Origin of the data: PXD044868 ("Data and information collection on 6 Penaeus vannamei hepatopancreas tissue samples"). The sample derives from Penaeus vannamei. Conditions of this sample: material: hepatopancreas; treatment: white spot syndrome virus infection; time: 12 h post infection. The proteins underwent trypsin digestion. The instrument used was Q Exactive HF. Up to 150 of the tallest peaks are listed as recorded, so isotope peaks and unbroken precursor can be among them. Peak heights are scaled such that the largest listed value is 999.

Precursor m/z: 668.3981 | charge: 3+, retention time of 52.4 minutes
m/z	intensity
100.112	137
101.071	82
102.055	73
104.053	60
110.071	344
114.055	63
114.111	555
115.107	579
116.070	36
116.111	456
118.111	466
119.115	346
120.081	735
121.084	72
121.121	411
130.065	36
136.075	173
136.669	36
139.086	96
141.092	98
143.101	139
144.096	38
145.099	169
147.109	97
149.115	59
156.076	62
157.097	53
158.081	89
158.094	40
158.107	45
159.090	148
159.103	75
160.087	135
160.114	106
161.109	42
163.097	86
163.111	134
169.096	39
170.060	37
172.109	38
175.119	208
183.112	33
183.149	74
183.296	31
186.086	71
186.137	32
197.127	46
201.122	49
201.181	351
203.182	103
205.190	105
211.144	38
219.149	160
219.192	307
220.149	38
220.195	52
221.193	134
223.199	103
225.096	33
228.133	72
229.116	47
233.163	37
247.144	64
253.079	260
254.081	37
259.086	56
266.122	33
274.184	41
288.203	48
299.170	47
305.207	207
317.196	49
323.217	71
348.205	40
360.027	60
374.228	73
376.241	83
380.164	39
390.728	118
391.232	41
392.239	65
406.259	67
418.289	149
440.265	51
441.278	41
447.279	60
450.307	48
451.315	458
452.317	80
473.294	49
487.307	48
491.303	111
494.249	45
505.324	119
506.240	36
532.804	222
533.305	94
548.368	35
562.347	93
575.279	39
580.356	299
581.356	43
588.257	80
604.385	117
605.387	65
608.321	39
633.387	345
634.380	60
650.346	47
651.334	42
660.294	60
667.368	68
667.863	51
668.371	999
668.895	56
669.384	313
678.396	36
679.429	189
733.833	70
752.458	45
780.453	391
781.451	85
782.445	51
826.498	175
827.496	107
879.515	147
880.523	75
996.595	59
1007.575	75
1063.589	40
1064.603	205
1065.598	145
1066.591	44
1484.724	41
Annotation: y(1) +K[iTRAQ8plex] at 451.315, y(2) +E at 580.356, y(3) +V at 679.429, y(4) +F at 826.498, y(6) +GI at 996.595, b(1) +[iTRAQ8plex]-T at 406.259, b(2) +V at 505.324, b(3) +Q at 633.387, b(4) +F at 780.453, b(5) +V at 879.515, b(6) +Q at 1007.575, b(7) +G at 1064.603, y(2)-H2O at 562.347, b(2)-H2O at 487.307, a(4) at 752.458, internal QGI at 299.170, immonium Q at 101.071, immonium E at 102.055, tag reporter at 114.111, tag reporter at 115.107, tag reporter at 116.111, tag reporter at 118.111, tag reporter at 119.115, tag reporter at 121.121, y(1) M+1 at 452.317, y(2) M+1 at 581.356, b(4) M+1 at 781.451, y(4) M+1 at 827.496, b(5) M+1 at 880.523, b(7) M+1 at 1065.598
Hits:
1. [iTRAQ8plex]-TVQFVQGIFVEK[iTRAQ8plex] | 99%
Elemental formula: C80[13C]14H151N21[15N]2O24; Precursor mass error: +0.6 ppm; Bond coverage: 11 of 11; Measured neutral mass: 2002.172 Da; Specificity: one end was not made by the enzyme; Residues whose order the peaks leave open: none